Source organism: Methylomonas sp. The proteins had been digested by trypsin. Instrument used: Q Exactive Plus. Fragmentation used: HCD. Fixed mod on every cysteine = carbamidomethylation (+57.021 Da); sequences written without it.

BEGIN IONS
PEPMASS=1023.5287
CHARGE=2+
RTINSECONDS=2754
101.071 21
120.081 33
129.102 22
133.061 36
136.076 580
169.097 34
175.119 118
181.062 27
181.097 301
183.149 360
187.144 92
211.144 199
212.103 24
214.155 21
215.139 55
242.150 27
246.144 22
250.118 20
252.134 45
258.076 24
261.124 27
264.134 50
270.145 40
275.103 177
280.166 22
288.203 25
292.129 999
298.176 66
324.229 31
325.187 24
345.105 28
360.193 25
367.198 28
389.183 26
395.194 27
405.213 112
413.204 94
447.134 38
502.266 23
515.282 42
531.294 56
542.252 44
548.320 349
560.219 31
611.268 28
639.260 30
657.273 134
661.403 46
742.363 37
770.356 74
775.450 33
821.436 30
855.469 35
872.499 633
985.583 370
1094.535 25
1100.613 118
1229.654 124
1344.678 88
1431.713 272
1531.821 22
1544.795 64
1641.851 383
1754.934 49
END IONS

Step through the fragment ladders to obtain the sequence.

The precursor sits at m/z 1023.5287 with charge 2+, so the neutral mass is 2045.043 Da.

y ladder, starting at 19.018 for water plus a proton, read from the C-terminus:
y1 175.119: +156.101 = R
y2 288.203: +113.084 = L/I
y4 548.320: +260.117 = possibly L/I + M(+15.99), or P + Y (order not shown)
y5 661.403: +113.083 = L/I
y6 775.450: +114.047 = N
y7 872.499: +97.049 = P
y8 985.583: +113.084 = L/I
y9 1100.613: +115.030 = D
y10 1229.654: +129.041 = E
y11 1344.678: +115.024 = D
y12 1431.713: +87.035 = S
y13 1544.795: +113.082 = L/I
y14 1641.851: +97.056 = P
y15 1754.934: +113.083 = L/I
Final y -> MH+: 291.12 = possibly Q + Y (order not shown)

With a proton (1.007) as the starting point, the b ladder from the N-terminus reads:
b2 292.129: +291.122 = possibly Q + Y (order not shown)
b3 405.213: +113.084 = L/I
b4 502.266: +97.053 = P

Sequence with mass gaps: [gap 291.122]LPLSDEDLPNL[gap 260.117]LR. L = Leu or Ile.

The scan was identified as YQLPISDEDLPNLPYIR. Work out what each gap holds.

YQ accounts for the 291.122 gap (calc. 291.122).
PY accounts for the 260.117 gap (calc. 260.116).
Peptide mass: 2045.047 Da (calculated).

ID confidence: 99%
Assigned peaks:
292.129	b2
872.499	y7
136.076	immonium Y
1641.851	y14
985.583	y8
183.149	int(LP-CO)
548.320	y4
1431.713	y12
211.144	int(LP)
275.103	b2-NH3
657.273	int(PISDED)
1229.654	y10
1100.613	y9
175.119	y1
405.213	b3
413.204	int(PISD)
1344.678	y11
298.176	int(PIS)
1544.795	y13
531.294	y4-NH3
264.134	a2
1754.934	y15
661.403	y5
447.134	int(SDED)
855.469	y7-NH3
775.450	y6
324.229	int(LPI)
261.124	int(PY)
242.150	int(QL)
288.203	y2
212.103	int(PN)
325.187	int(LPN)
502.266	b4
280.166	int(PIS-H2O)
214.155	int(QL-CO)
101.071	immonium Q